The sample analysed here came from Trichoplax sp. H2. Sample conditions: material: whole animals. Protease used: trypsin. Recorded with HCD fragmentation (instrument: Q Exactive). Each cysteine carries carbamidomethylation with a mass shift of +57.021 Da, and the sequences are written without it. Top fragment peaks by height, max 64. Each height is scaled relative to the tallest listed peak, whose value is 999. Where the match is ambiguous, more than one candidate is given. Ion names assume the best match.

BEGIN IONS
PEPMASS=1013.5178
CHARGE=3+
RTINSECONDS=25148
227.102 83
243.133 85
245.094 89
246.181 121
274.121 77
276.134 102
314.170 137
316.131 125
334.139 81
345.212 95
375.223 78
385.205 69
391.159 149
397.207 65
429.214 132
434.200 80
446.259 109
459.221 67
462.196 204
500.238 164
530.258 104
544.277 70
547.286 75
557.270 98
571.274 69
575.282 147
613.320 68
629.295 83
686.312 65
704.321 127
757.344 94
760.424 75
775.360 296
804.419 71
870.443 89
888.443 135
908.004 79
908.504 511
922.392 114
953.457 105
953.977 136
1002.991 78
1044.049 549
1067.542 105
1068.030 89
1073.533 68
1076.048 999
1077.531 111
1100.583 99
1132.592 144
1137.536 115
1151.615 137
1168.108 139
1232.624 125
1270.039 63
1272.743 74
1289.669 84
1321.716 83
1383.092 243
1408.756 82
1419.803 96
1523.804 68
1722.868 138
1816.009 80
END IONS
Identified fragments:
y2 +VK 246.181
y3 +E 375.223
y4 +A 446.259
y7 +MNL 804.419
y10 +HPI 1151.615
y12 +GL 1321.716
y13 +S 1408.756
y16 +AEN 1722.868
y20 2+ 1076.048
y21 2+ +I 1132.592
y22 2+ +A 1168.108
y23 2+ +E 1232.624
b3 +GFA 276.134
b4 +D 391.159
b5 +A 462.196
b6 +L 575.282
b7 +E 704.321
b8 +A 775.360
b9 +I 888.443
y20-CH4SO 2+ 1044.049
y20-NH3 2+ 1067.542
y21-CH4SO 2+ 1100.583
b6-H2O 557.270
b7-H2O 686.312
b8-H2O 757.344
b9-H2O 870.443
a5 434.200
a6 547.286
internal LE 243.133
internal PM[Oxidation] 245.094
internal ALE 314.170
internal PM[Oxidation]A 316.131
internal FAD 334.139
internal ALEA 385.205
internal AIPM[Oxidation] 429.214
internal PM[Oxidation]ALAE 629.295
First choice: GFADALEAIPM[Oxidation]ALAENSGLHPIMNLAEVK
Conf.: 99%
Elemental formula: C134H216N34O42S2; Theoretical neutral mass: 3037.5253 Da; Precursor mass error: +2.1 ppm; Explained intensity: 64%; Protein match: T-complex protein 1 subunit epsilon (TRIADDRAFT_37252, B3RQ14); Location: 451-479; Observed mass: 3037.532 Da; Order taken from the database: G1-A3, P10-L13, A14-N16, G18-L19, H20-I22, M23-L25, V28-K29